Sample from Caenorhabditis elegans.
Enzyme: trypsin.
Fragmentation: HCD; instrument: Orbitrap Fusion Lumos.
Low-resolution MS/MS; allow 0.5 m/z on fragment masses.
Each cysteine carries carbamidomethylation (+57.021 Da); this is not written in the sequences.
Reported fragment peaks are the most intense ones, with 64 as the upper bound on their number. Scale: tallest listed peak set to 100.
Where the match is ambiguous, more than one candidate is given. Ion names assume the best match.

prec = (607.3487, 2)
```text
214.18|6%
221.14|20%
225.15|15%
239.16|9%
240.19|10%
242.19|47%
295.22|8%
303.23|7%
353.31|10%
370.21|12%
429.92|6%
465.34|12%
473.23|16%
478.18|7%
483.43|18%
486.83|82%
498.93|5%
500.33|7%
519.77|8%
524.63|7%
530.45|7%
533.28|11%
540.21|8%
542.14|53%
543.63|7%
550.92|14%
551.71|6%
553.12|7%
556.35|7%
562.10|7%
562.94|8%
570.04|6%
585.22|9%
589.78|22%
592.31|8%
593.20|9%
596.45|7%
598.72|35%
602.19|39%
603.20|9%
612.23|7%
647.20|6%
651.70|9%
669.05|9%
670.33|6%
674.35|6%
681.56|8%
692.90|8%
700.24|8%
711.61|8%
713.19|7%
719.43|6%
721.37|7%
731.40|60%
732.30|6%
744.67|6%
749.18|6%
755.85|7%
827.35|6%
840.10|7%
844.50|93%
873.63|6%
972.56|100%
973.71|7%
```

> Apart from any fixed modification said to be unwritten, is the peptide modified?
No, nothing to report.

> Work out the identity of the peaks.
y2 +QR 303.23
y4 +AV 473.23
y5 +E 602.19
y6 +E 731.40
y7 +L 844.50
y8 +K 972.56
y8^2+ 486.83
y9^2+ +Q 550.92
b2 +IQ 242.19
b3 +K 370.21
b4 +L 483.43
y5-NH3 585.22
y7-NH3 827.35
b2-NH3 225.15
b3-NH3 353.31
b4-H2O 465.34
a2 214.18
precursor-H2O^2+ 598.72
y5 M+1 603.20
y6 M+1 732.30
y8 M+1 973.71

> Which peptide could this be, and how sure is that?
IQKLEEAVQR (99%)

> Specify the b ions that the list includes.
b2, b3 and b4.

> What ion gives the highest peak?
At m/z 972.56: y8, corresponding to the last 8 residues (KLEEAVQR), charge 1+.